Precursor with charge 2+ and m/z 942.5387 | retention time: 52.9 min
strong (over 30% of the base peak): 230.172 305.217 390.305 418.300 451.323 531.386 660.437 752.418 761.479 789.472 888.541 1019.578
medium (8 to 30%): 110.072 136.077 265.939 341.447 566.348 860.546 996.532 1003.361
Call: (+304.21)-LIEEVMIGEDK(+304.21)
Confidence in the match: confident
Calculated monoisotopic mass: 1883.0571 Da
Precursor error: +3.1 ppm
Bond coverage: 9 of 10
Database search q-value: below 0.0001
Protein: T-complex protein 1 subunit beta (Cct2, P80314)
Protein positions: 348-358
Taxon: Mus musculus
Neutral mass: 1883.063 Da
Order taken from the database: G8-E9
Labelled peaks: 451.323 (y1), 566.348 (y2), 752.418 (y4), 996.532 (y6), 418.300 (b1), 531.386 (b2), 660.437 (b3), 789.472 (b4), 888.541 (b5), 1019.578 (b6), 390.305 (a1), 761.479 (a4), 860.546 (a5), 305.217 (cleaved tag)

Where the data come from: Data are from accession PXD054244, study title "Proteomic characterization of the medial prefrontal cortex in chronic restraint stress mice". Material from Mus musculus was analysed. The sample: material: medial prefrontal cortex. Digestion enzyme: trypsin. The mass spectrometer was Orbitrap Fusion Lumos.